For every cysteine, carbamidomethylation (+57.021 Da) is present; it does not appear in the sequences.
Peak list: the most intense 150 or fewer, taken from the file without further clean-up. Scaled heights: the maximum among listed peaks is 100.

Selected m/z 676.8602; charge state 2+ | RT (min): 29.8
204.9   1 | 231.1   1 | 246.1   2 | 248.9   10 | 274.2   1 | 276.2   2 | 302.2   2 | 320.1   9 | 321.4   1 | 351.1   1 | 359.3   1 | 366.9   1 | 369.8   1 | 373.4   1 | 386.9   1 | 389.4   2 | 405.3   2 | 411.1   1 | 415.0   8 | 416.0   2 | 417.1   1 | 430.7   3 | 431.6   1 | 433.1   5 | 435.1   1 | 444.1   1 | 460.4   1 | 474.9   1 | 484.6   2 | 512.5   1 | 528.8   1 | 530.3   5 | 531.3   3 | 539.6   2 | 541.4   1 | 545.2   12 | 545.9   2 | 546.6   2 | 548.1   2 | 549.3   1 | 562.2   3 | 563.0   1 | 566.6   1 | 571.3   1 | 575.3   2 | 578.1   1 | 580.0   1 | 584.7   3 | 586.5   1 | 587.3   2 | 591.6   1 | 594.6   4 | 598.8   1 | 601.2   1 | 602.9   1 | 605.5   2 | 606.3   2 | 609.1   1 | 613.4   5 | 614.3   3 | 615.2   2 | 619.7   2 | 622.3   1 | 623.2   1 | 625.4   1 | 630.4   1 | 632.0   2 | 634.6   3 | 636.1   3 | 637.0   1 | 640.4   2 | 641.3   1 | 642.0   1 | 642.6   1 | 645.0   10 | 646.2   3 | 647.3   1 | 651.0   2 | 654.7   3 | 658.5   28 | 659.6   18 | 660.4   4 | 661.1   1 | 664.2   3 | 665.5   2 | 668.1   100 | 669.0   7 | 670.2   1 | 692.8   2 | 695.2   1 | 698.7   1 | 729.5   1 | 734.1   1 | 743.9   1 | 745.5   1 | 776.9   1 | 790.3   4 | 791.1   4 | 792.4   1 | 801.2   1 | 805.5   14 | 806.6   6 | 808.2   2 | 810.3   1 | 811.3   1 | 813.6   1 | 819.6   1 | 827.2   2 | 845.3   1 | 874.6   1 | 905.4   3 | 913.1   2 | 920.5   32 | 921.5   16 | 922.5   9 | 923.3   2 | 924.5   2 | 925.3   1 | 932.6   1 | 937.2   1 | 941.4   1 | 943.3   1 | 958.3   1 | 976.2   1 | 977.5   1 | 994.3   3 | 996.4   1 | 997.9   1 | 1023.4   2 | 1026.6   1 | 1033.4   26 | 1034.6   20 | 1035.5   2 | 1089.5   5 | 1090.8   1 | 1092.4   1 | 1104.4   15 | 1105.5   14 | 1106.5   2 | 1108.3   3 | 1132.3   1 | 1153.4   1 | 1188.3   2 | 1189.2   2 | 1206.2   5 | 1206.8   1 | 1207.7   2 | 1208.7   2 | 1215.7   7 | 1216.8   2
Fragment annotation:
y2 +VK 246.1
y5 +DAL 545.2
y6 +I 658.5
y7 +F 805.5
y8 +D 920.5
y9 +L 1033.4
y10 +A 1104.4
b2 +M(+15.99)T 248.9
b3 +A 320.1
b4 +L 433.1
b5 +D 548.1
b7 +FI 808.2
b9 +DA 994.3
y6-H2O 640.4
b4-H2O 415.0
b7-H2O 790.3
b8-H2O 905.4
b10-H2O 1089.5
p-H2O^2 668.1
b4-H2O isotope 416.0
y6-H2O isotope 641.3
y7 isotope 806.6
y8 isotope 921.5
y9 isotope 1034.6
Top candidate: M(+15.99)TALDFIDALVK
Estimated probability: 0.99
Modifications: oxidation on M1; Molecular formula: C61H101N13O19S; Theoretical neutral mass: 1351.7057 Da; Intensity explained: 56%; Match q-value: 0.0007

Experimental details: The digestion used trypsin. Mass spectrometer: LTQ Orbitrap. The fragment scans are low resolution (about ±0.5 m/z).